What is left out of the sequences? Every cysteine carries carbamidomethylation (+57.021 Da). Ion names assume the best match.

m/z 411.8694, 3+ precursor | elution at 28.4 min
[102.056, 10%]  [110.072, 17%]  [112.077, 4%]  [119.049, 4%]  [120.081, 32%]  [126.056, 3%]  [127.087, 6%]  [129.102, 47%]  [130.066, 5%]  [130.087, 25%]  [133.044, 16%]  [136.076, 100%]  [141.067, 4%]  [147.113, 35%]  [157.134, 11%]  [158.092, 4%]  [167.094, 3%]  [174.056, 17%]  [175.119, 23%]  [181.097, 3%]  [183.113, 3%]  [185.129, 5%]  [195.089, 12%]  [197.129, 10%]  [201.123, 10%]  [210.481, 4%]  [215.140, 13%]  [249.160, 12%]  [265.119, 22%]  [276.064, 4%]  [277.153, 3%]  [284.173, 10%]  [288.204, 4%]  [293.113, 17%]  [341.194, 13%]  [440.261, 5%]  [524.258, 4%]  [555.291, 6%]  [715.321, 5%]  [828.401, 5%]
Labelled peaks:
Y immonium: 136.076
y_1-H2O: 129.102
y_1: 147.113
y_1-NH3: 130.087
internal YE-CO: 265.119
H immonium: 110.072
internal YE: 293.113
C(cam) immonium: 133.044
y_3: 341.194
internal GH: 195.089
a_2: 249.160
E immonium: 102.056
y_2: 284.173
y_5: 555.291
y_7: 828.401
y_4: 440.261
y_6: 715.321
internal CD: 276.064
internal GH-CO: 167.094
b_2: 277.153
Rank 1: IYELCDVGHK
Match probability: 99%
Molecular formula: C54H84N14O17S
Theoretical neutral mass: 1232.5860 Da
Precursor mass error: +0.3 ppm
Share of listed intensity explained: 69%
Backbone bonds with an ion: 8 of 9
Protein match: Uncharacterized protein (PTTT1_LOCUS12891, A0A8J9S1Z5)
Protein's organism: Phaeodactylum tricornutum
Observed mass: 1232.586 Da

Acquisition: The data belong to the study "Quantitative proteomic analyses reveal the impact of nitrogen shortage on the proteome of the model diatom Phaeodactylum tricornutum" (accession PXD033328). Biological source: Phaeodactylum tricornutum. Recorded for this sample: strain: Pt1 CCMP2561; material: cells; time: 7 days. Protease for the digest: trypsin. Note that the data were acquired on Q Exactive HF with HCD fragmentation.